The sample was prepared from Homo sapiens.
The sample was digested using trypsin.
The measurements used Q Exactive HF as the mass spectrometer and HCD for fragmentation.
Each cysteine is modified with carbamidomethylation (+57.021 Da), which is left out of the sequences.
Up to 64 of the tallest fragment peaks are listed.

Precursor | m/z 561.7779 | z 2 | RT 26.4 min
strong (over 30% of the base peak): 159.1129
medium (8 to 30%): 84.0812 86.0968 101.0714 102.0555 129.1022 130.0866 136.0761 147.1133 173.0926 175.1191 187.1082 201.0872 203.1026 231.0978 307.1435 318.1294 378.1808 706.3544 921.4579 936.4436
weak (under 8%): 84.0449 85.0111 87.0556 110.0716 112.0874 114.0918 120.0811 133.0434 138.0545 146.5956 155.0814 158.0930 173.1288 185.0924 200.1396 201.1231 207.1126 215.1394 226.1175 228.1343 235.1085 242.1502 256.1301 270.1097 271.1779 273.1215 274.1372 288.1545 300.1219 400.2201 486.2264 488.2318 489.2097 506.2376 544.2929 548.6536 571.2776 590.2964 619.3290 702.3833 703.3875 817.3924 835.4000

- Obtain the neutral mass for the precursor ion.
  1121.541 Da [(m/z − 1.00728) × 2].

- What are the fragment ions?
  y1 +K 147.1133 | y2 +C 307.1435 | y3 +A 378.1808 | y4 +Q 506.2376 | y5 +L 619.3290 | y6 +S 706.3544 | y7 +E 835.4000 | y8 +T 936.4436 | b2 +SV 187.1082 | b3 +T 288.1545 | y1-H2O 129.1022 | y1-NH3 130.0866 | y4-H2O 488.2318 | y4-NH3 489.2097 | y7-H2O 817.3924 | b5-H2O 486.2264 | a2 159.1129 | internal-VT-CO 173.1288 | internal-VT 201.1231 | internal-TE-CO 203.1026 | internal-TE 231.0978 | internal-LQ 242.1502 | internal-TES-H2O 300.1219 | internal-TES 318.1294 | internal-SLQA 400.2201 | Imm-E-H2O 84.0449 | Imm-K-NH3 84.0812 | Imm-L/I 86.0968 | Imm-Q 101.0714 | Imm-E 102.0555 | Imm-C(cam) 133.0434

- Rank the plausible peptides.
  SVTESLQACK
Estimated probability: 85%
Close rivals: SVTESIQACK (15%)
Leucine and isoleucine cannot be told apart here.